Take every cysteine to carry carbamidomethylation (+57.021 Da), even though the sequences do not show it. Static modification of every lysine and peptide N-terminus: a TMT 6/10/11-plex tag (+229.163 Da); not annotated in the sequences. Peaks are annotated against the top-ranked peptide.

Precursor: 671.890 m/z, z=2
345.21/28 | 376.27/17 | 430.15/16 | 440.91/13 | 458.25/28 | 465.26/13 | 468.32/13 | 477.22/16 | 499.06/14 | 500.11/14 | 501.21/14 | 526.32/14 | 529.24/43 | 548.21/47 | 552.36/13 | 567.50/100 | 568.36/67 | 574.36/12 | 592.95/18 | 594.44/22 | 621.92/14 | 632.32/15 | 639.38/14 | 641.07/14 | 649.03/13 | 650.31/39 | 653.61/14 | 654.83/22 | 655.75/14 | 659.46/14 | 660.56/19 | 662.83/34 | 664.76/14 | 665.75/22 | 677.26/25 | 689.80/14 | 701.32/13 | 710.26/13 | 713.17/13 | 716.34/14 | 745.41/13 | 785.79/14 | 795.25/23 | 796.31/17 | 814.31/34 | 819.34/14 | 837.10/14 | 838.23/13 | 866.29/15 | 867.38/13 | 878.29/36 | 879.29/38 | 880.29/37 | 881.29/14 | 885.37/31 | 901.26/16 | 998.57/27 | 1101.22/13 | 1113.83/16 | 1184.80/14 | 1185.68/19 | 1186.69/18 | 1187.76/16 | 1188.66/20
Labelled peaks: [(376.27, "y1 +K"), (477.22, "y2 +T"), (548.21, "y3 +A"), (677.26, "y4 +E"), (814.31, "y5 +H"), (885.37, "y6 +A"), (998.57, "y7 +L"), (345.21, "b1 +D"), (458.25, "b2 +L"), (529.24, "b3 +A"), (795.25, "b5 +HE"), (866.29, "b6 +A"), (430.15, "a2"), (501.21, "a3"), (662.83, "p-H2O++")]
Peptide candidates:
- DLAHEATK (confidence 99%)
Monoisotopic mass: 1341.7658 Da
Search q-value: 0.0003
Precursor neutral mass: 1341.765 Da
Order taken from the database: none

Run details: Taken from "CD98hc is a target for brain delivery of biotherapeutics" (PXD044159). Source species: Homo sapiens. The sample was digested using trypsin. Instrument: Orbitrap Fusion, CID. Expect fragment mass errors of up to 0.5 m/z.